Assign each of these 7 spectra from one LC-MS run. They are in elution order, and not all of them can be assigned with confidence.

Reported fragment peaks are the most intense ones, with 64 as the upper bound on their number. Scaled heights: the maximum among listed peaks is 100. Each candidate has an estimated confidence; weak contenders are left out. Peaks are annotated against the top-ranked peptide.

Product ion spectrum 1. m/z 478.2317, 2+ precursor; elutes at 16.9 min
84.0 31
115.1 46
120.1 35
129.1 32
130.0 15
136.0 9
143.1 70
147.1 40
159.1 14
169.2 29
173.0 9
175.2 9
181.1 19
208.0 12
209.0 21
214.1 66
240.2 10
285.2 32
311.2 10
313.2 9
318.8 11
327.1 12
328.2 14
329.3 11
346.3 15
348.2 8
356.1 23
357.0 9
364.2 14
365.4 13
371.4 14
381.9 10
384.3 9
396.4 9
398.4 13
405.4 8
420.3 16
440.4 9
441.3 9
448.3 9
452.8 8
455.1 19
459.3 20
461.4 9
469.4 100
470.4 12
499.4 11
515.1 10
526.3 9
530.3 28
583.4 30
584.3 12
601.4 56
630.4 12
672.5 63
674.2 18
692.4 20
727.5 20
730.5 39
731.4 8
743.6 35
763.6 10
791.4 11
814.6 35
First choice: no reliable match

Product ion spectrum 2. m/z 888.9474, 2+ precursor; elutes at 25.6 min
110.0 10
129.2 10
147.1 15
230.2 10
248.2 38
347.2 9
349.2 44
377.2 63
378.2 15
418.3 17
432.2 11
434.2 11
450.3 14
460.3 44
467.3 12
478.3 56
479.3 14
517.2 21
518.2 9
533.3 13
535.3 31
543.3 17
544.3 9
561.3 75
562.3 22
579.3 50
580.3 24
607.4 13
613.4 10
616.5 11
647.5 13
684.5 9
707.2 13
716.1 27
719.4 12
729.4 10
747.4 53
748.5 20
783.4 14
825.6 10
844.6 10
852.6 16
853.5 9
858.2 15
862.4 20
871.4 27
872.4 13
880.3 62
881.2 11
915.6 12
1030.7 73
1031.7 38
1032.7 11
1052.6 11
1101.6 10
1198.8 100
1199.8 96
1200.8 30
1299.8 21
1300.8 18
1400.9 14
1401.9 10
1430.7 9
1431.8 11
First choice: not identified

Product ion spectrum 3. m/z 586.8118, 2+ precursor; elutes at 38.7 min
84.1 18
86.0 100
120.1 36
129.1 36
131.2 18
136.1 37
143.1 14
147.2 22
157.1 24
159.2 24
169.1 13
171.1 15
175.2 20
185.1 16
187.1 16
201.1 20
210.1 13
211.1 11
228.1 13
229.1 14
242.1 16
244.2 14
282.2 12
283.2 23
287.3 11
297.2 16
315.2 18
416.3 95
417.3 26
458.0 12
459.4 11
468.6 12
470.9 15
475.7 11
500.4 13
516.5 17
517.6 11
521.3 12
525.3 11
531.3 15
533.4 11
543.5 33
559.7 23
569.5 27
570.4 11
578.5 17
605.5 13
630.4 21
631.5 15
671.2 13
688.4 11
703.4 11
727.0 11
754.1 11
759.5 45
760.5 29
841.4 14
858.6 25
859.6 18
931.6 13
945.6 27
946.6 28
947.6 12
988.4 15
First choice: no confident match

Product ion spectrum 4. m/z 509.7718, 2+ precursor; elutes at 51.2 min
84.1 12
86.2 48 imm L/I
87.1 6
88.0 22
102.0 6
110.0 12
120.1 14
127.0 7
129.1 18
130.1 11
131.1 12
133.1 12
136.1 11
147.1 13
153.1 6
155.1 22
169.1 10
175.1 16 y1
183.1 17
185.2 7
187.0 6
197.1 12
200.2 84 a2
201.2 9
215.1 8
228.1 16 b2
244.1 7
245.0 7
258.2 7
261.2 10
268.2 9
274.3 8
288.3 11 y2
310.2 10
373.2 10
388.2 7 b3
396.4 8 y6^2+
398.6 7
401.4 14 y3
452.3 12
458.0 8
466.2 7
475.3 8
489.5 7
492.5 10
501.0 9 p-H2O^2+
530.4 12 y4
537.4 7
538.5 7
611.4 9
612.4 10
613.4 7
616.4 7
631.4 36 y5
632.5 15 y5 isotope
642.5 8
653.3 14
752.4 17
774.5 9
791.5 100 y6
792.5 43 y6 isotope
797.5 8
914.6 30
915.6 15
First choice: NLC[Carbamidomethyl]TELLR
Confidence: firm

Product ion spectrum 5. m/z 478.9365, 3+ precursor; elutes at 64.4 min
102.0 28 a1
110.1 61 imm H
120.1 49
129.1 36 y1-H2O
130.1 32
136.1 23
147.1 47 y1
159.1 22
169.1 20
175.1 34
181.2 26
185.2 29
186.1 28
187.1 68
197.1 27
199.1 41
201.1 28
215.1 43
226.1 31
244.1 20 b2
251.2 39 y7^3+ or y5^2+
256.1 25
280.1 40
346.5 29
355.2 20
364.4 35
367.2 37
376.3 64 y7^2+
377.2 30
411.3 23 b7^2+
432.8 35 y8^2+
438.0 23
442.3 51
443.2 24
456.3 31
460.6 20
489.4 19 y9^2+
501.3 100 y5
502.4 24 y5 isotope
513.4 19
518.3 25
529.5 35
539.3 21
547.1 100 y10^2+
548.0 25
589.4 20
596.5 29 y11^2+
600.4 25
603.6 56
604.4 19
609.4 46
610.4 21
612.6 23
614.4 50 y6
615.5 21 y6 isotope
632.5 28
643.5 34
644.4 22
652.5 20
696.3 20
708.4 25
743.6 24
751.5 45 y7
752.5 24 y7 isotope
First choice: ENVDILHLPSAVK
Confidence: firm

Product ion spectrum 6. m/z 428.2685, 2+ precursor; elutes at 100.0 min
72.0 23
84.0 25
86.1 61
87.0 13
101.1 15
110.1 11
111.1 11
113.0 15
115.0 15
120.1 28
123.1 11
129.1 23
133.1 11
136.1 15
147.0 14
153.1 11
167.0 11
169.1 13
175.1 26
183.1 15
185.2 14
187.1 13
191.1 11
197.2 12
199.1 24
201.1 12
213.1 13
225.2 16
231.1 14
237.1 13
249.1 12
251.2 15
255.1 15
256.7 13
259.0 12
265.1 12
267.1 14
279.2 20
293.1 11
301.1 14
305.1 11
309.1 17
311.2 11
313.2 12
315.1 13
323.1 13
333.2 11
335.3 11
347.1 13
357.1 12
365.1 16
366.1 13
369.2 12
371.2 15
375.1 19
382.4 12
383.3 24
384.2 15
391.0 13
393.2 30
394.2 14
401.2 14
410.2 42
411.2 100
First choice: not identified

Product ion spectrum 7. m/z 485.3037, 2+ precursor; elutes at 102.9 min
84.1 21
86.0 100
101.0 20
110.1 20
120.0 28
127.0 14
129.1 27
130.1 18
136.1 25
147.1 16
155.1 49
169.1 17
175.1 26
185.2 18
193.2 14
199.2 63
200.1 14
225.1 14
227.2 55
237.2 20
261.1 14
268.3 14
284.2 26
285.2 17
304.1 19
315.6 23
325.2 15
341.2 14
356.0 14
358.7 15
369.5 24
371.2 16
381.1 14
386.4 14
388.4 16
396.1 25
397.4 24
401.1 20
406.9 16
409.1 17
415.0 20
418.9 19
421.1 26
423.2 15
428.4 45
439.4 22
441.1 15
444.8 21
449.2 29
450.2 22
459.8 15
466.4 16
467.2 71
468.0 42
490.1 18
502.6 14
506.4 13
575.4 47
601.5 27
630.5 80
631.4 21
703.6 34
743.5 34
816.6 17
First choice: unidentified

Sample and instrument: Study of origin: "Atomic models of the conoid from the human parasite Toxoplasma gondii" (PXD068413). The sample is from Toxoplasma gondii. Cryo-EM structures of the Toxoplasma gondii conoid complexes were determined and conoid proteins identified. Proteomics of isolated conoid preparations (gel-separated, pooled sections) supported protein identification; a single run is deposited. Protease: trypsin. MS instrument: Orbitrap Eclipse. Expect fragment mass errors of up to 0.5 m/z.